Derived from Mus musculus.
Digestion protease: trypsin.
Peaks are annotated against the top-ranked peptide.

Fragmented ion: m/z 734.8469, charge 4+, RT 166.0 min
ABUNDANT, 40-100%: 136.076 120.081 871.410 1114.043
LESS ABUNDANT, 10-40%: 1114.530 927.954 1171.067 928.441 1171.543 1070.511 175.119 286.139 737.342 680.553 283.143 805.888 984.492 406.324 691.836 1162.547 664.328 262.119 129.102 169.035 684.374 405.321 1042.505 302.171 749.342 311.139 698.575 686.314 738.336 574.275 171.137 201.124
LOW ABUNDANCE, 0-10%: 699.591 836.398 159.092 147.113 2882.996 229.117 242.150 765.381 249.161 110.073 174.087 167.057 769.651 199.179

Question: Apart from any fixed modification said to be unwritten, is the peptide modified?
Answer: No.

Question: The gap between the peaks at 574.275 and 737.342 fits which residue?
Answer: Taking the difference yields 163.067, in agreement with tyrosine (Y), residue mass 163.063.

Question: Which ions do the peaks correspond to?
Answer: y1 175.12 | y4 574.28 | y5 737.34 | y6 836.40 | y10^2+ 691.84 | y11^2+ 749.34 | y12^2+ 805.89 | y13^2+ 871.41 | y14^2+ 927.95 | y15^2+ 984.49 | y17^2+ 1070.51 | y18^2+ 1114.04 | y19^2+ 1171.07 | b3 286.14 | y19-NH3^2+ 1162.55 | internal DI-CO 201.12 | internal DI 229.12 | internal FN 262.12 | internal YF-CO 283.14 | internal YF 311.14 | H immonium 110.07 | F immonium 120.08 | Y immonium 136.08

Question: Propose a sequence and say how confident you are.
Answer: GDIYFNSGDLLMIDRENFVYFHDR (very strong, 99%)

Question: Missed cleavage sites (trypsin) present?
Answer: The number of missed sites is 1: after R15.